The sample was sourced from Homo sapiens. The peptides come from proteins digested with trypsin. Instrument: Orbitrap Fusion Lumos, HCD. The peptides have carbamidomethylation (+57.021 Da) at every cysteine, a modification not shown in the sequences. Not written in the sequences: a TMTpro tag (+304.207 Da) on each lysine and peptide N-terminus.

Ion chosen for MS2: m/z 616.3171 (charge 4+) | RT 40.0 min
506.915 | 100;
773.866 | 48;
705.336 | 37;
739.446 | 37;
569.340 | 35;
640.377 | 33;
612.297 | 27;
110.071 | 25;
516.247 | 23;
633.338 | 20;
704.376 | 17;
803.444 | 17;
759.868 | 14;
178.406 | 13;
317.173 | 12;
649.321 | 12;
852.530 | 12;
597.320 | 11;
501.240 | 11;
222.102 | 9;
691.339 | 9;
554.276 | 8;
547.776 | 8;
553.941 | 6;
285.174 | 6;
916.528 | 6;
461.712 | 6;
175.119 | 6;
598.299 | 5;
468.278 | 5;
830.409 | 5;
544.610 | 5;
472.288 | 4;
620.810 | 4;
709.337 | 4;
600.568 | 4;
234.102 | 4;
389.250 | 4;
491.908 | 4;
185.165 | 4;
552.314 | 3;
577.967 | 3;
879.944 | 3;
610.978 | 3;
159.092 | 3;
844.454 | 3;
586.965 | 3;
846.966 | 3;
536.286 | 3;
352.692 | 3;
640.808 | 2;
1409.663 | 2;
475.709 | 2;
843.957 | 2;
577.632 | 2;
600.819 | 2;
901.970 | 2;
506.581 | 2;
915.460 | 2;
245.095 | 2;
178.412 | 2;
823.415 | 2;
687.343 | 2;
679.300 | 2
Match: YEPERDEWHLVAPM(+15.99)LTR 99%
Mods: oxidation on M14; Elemental formula: C104[13C]7H169N27[15N]2O32S; Calculated mass: 2461.2385 Da; Mass error: +0.3 ppm; Bonds covered: 13 of 16; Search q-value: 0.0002; Stretches of unproven order: P3-E4, R5-D6, L15-T16
Fragment matches: 110.071 [immonium H] | 159.092 [immonium W] | 175.119 [y(1)] | 245.095 [internal-PM(+15.99)] | 285.174 [y(5)-64^2] | 317.173 [y(5)^2] | 352.692 [y(6)^2] | 389.250 [y(3)] | 468.278 [b(1)] | 472.288 [y(4)-64] | 516.247 [b(9)^3] | 536.286 [y(4)] | 547.776 [b(6)^2] | 553.941 [b(10)^3] | 554.276 [b(10)^3+i] | 569.340 [y(5)-64] | 586.965 [b(11)^3] | 597.320 [b(2)] | 612.297 [b(7)^2] | 633.338 [y(5)] | 640.377 [y(6)-64] | 687.343 [y(6)-17] | 704.376 [y(6)] | 705.336 [b(8)^2] | 739.446 [y(7)-64] | 773.866 [b(9)^2] | 803.444 [y(7)] | 823.415 [b(4)] | 830.409 [b(10)^2] | 852.530 [y(8)-64] | 879.944 [b(11)^2] | 915.460 [b(12)^2] | 916.528 [y(8)] | 1409.663 [b(8)]